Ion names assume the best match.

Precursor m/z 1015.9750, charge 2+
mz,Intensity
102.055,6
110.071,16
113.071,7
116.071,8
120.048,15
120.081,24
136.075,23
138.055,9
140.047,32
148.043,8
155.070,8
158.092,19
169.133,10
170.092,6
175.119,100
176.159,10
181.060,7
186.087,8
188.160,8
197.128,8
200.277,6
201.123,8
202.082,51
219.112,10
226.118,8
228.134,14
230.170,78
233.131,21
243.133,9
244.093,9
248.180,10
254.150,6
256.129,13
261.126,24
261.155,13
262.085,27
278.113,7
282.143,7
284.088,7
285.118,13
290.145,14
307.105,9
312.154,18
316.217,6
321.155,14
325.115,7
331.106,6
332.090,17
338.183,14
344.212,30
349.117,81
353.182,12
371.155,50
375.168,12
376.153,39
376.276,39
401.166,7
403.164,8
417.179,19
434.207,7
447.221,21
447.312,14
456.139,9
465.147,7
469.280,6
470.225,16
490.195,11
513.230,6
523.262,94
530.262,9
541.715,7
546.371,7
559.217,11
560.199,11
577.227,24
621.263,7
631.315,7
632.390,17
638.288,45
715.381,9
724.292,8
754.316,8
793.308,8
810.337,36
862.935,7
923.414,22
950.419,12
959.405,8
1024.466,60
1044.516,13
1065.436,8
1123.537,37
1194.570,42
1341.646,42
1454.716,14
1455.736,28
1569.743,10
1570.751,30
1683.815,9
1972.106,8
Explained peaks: y1 175.119 | y4 523.262 | b3 349.117 | y9 1024.466 | b2 202.082 | y5 638.288 | y12 1341.646 | y11 1194.570 | int(M(+15.99)ID) 376.153 | y10 1123.537 | y7 810.337 | int(NM(+15.99)) 262.085 | int(M(+15.99)I) 261.126 | imm. F 120.081 | b5 577.227 | imm. Y 136.075 | y8 923.414 | int(DIFA) 447.221 | int(M(+15.99)I-CO) 233.131 | y1-NH3 158.092 | b3-NH3 332.090 | y2 338.183 | y2-NH3 321.155 | y13 1454.716 | b3-CH4SO 285.118 | int(NM(+15.99)I) 375.168 | b5-H2O 559.217 | int(NM(+15.99)ID) 490.195 | b5-NH3 560.199 | y14 1569.743 | int(FA) 219.112 | int(VT) 201.123 | y7-NH3 793.308 | int(AN) 186.087 | y5-NH3 621.263 | int(NY) 278.113 | int(IGDD) 401.166 | b5-CH4SO 513.230 | b3-H2O 331.106
What it could be:
- SNM(+15.99)IDIFAVTIGDDANYR, probability 0.99
PTMs: oxidation on M3 | Elemental formula: C87H135N23O31S | Precursor error: -3.0 ppm | Matched intensity: 56% | Bond coverage: 14 of 17 | Protein match: Uncharacterized protein (NEMVEDRAFT_v1g207295, A7S5X4) | Residues: 919-936 | Precursor neutral mass: 2029.935 Da | Order not fixed by the main ion series: S1-N2, G12-D13, A15-N16

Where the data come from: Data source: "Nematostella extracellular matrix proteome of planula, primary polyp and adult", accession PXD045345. The sample was taken from Nematostella vectensis. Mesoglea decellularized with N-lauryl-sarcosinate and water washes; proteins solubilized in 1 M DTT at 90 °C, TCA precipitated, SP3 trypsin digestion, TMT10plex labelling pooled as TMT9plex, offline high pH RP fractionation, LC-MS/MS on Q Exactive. Sample conditions: material: decellularized mesoglea (extracellular matrix). The peptides come from proteins digested with trypsin. The experiment used Q Exactive as its mass spectrometer.